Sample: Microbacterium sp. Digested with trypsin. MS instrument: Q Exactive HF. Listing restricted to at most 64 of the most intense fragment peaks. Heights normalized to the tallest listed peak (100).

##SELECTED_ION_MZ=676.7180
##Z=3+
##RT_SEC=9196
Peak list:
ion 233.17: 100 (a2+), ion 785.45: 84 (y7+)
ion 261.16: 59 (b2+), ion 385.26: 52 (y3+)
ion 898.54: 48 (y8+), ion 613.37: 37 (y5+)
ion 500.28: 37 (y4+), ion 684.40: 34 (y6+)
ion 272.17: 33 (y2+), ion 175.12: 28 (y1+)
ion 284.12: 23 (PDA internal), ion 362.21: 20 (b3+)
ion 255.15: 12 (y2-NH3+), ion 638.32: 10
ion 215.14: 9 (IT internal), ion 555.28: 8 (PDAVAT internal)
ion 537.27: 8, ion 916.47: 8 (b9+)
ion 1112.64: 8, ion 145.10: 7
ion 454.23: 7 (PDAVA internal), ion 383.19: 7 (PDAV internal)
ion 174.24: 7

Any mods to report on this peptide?
No, none.

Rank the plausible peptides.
{"FITPDAVATTILTALDLPR": 0.99}

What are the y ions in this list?
y1, y2, y3, y4, y5, y6, y7 and y8.